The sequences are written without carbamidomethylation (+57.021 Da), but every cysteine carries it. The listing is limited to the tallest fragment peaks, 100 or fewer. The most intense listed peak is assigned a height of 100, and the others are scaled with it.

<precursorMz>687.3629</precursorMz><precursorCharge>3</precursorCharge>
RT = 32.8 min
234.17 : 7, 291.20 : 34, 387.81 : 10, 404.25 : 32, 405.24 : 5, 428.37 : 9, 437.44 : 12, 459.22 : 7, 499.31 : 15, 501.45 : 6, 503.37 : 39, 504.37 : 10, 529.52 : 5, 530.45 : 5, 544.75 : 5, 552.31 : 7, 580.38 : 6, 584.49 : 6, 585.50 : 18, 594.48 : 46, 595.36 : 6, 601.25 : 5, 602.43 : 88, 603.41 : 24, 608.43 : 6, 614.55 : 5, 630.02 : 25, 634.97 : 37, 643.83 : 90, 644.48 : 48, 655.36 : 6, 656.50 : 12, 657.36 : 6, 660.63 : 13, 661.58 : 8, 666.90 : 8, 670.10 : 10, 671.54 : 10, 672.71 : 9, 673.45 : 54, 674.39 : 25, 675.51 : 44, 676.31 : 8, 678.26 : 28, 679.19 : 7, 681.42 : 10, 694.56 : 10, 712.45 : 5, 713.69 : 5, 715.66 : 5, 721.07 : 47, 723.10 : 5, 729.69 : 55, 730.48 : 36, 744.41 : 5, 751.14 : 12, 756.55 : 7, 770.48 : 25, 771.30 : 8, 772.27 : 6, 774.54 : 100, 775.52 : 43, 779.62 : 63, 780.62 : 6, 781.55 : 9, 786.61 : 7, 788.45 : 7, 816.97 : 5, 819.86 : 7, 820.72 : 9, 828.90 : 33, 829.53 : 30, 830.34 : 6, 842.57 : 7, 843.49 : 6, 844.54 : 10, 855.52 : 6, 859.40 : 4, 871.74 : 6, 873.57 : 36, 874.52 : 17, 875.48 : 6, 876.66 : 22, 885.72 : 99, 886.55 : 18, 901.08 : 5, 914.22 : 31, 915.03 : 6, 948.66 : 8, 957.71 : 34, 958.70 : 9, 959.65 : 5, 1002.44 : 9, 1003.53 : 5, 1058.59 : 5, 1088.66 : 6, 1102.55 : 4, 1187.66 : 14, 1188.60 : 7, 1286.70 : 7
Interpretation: GKELAN(deam)DLDTEVTAVVLGSK - 90%
Modifications: deamidation on N6
Elemental formula: C88H150N22O34
Explained intensity: 69%
Backbone bonds with an ion: 14 of 19
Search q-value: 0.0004
Protein match: Electron transfer flavoprotein subunit alpha (B2M23_01170, A0A0U3GD27)
Residues: 31-50
Species: Eubacterium limosum
Residues the ladder does not order: G1-L4, N6-L8
Fragment annotation:
y8	774.54
b17^2+	885.72
b12^2+	643.83
y6	602.43
b15^2+	779.62
b14^2+	729.69
y7	673.45
b14-H2O^2+	721.07
b11^2+	594.48
y8 isotope	775.52
y5	503.37
b12-H2O^2+	634.97
y9	873.57
b19^2+	957.71
y3	291.20
b16^2+	828.90
y4	404.25
b18^2+	914.22
y7 isotope	674.39
b15-H2O^2+	770.48
y6 isotope	603.41
b17-H2O^2+	876.66
y9 isotope	874.52
b5	499.31
b11	1187.66
y9^2+	437.44
y7-NH3	656.50
b13^2+	694.56
y5 isotope	504.37
precursor-H2O^3+	681.42
y8^2+	387.81
b4	428.37
y15^2+	781.55
y19^2+ or y10	1002.44
y11^2+	552.31
y8-H2O	756.55
b8	842.57
b11 isotope	1188.60
b12	1286.70
y2	234.17
y6-H2O	584.49
y9-H2O	855.52
y16^2+	816.97
y4 isotope	405.24
b10	1058.59

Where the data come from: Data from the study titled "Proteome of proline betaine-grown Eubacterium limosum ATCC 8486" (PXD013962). Organism of origin: Eubacterium limosum. The study asks which enzymes let the human gut acetogen Eubacterium limosum demethylate proline betaine to N-methyl proline. Cells grown on defined medium with proline betaine were profiled by proteomics, and the proteomes were compared with lactate-grown cells to find the proline betaine:tetrahydrofolate methyltransferase system. The sample: strain: ATCC 8486; material: cells; medium: defined medium with 50 mM proline betaine; treatment: growth substrate proline betaine. The proteins underwent trypsin digestion. MS instrument: Orbitrap Fusion. Low-resolution MS/MS; allow 0.5 m/z on fragment masses.